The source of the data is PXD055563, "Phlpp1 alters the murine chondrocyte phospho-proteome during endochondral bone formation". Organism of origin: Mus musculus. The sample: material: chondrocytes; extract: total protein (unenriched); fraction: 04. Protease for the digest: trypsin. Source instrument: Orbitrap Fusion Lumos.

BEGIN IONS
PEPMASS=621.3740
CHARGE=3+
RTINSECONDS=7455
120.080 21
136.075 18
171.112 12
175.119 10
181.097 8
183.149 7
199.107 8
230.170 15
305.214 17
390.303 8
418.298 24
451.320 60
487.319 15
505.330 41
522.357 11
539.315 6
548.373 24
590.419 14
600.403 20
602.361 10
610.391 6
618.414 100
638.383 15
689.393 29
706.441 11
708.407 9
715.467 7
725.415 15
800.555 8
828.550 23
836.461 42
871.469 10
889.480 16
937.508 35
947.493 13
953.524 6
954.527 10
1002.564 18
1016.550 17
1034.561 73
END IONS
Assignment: (tmtpro)-ISLPLPTFSSLNLR 99%
PTMs: a TMTpro tag on the N-terminus | Calculated monoisotopic mass: 1861.0998 Da | Error: +0.2 ppm
Annotated peaks:
mz,ion
120.080,immonium F
171.112,PT-CO internal
175.119,y1
181.097,PT-H2O internal
199.107,PT internal
305.214,tag ion
390.303,a1
418.298,b1
487.319,b2-H2O
505.330,b2
590.419,a3
600.403,b3-H2O
602.361,y5
618.414,b3
689.393,y6
715.467,b4
800.555,a5
828.550,b5
836.461,y7
937.508,y8
1016.550,y9-H2O
1034.561,y9